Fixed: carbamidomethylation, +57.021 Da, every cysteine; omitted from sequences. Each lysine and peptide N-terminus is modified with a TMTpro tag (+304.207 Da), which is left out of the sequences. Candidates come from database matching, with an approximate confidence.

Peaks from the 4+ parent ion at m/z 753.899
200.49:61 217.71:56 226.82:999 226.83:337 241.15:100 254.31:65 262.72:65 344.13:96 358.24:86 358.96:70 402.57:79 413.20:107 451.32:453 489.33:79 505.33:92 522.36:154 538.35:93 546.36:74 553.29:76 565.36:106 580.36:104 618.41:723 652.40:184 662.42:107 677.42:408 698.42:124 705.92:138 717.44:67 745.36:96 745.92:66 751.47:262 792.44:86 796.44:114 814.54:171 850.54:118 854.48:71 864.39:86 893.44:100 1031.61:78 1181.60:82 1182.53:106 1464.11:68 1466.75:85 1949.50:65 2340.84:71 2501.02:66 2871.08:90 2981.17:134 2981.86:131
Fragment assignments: y(1) 451.32, y(2) 580.36, y(3) 677.42, y(4) 792.44, b(2) 505.33, b(3) 618.41, b(5) 814.54, internal PVTD 413.20
Candidate: SIIPVTDAGSIIGTDTMPM(ox)DPEK (55%); alternatively SIIPVTDAGSIIGTDTM(ox)PMDPEK (35%)
The peaks do not settle the modification site.
From protein: Acetyl-CoA hydrolase/transferase family protein (Bd1620, Q6MMK7)
Species: Bdellovibrio bacteriovorus
Neutral mass: 3011.567 Da

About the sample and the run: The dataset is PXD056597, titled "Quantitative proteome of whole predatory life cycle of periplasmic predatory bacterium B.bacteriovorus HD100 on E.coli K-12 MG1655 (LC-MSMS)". Sample origin: Bdellovibrio bacteriovorus HD100. Sample details: strain: HD100 and K-12 MG1655; material: cell pellet; genotype: wild type; medium: Ca/HEPES buffer. Digest: trypsin. Acquisition was done on Orbitrap Fusion Lumos.